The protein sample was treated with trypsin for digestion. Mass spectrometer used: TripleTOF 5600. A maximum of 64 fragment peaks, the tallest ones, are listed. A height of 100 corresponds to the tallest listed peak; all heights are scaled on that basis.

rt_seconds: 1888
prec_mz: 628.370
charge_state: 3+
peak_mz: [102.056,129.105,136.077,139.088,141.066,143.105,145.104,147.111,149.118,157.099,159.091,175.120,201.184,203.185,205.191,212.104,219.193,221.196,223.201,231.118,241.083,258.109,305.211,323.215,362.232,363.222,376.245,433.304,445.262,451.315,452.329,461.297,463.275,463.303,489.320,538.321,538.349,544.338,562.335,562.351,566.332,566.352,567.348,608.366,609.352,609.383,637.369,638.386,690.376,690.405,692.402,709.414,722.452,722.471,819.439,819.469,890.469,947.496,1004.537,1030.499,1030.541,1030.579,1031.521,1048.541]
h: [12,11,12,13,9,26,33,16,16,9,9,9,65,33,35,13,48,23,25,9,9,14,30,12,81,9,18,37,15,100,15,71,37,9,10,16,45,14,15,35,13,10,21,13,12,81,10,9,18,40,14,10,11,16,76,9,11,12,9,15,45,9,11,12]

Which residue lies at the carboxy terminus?
Lysine, K.

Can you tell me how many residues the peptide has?
Peptide length = 13 residues.

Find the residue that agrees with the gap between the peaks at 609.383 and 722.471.
The distance between the peaks is 113.088, which fits the residue mass of leucine or isoleucine (L/I), 113.084.

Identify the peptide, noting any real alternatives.
[iTRAQ8plex]-GTVQEAGTLLASK[iTRAQ8plex] - very high, 99%

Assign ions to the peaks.
451.315 y1; 609.383 y3; 362.232 b1; 819.439 b5; 538.349 y2; 1030.541 b8-H2O; 690.405 b4; 433.304 y1-H2O; 463.275 b2; 562.351 b3; 305.211 cleaved tag; 722.471 y4; 445.262 b2-H2O; 258.109 internal-QE; 544.338 b3-H2O; 1048.541 b8; 947.496 b7; 1031.521 b8-NH3; 890.469 b6

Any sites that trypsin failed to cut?
None were missed.

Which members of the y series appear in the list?
y1, y2, y3 and y4.

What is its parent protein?
MYND-type domain-containing protein (ANKMY2, A0ABI7VZK3), residues 23 to 35.

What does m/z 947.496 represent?
What appears at m/z 947.496 is b7, namely the first 7 residues (GTVQEAG), charge 1+.